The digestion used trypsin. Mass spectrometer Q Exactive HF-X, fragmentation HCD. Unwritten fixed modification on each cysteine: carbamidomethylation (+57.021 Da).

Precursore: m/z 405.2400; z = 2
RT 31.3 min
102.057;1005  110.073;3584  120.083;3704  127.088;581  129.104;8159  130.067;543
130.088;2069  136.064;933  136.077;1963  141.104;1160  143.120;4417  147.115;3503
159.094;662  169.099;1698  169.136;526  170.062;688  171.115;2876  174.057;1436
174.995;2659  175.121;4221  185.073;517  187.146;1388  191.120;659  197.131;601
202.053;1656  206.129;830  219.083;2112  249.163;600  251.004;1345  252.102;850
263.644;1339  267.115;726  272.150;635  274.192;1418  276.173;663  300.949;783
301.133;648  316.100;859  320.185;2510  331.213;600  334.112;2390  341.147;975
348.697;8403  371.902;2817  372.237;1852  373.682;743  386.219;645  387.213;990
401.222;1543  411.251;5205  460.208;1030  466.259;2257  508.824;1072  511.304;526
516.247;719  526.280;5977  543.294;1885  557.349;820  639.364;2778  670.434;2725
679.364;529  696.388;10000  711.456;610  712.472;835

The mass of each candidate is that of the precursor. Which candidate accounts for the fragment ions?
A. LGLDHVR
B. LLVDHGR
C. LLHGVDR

LGLDHVR (A). b and y ions matched: 10 for A, 3 for B and 3 for C.

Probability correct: 0.99
Peak identities: 110.073 = H immonium, 143.120 = a2, 171.115 = b2, 175.121 = y1, 263.644 = y4^2, 274.192 = y2, 320.185 = y5^2, 348.697 = y6^2, 411.251 = y3, 526.280 = y4, 639.364 = y5, 679.364 = y6-NH3, 696.388 = y6